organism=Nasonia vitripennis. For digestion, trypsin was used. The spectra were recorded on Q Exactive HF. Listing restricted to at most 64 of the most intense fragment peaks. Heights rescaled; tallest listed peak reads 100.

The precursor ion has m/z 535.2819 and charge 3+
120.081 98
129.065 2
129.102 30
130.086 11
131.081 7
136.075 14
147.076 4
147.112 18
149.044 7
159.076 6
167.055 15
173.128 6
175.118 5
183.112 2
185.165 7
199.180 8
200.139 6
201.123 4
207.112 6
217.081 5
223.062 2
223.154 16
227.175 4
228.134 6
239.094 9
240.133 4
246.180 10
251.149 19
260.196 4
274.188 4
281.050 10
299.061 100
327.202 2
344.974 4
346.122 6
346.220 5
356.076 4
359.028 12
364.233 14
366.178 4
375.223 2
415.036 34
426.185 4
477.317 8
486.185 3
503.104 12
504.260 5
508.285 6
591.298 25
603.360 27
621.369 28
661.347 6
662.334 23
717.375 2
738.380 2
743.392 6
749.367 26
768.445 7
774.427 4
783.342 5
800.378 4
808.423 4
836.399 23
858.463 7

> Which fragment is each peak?
120.08 (F immonium), 129.10 (y1-H2O), 130.09 (y1-NH3), 131.08 (internal SA-CO), 147.11 (y1), 159.08 (internal SA), 199.18 (internal II-CO), 217.08 (internal SE), 223.15 (a2), 227.18 (internal II), 246.18 (y2), 251.15 (b2), 346.12 (internal SEE), 346.22 (b3-H2O), 364.23 (b3), 366.18 (y7-H2O^2), 375.22 (y3), 477.32 (b4), 504.26 (y4), 591.30 (y5), 603.36 (b6-H2O), 621.37 (b6), 662.33 (y6), 749.37 (y7), 768.45 (b7), 836.40 (y8)

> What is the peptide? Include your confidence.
{"HIILGSFSSASEEVK": "99%"}

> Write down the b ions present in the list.
b2, b3, b4, b6 and b7.

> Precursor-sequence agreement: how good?
Error in ppm: -0.9 (calculated m/z 535.2824).

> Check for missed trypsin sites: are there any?
There are none.

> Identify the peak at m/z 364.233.
m/z 364.233 = b3; the first 3 residues (HII), charge 1+.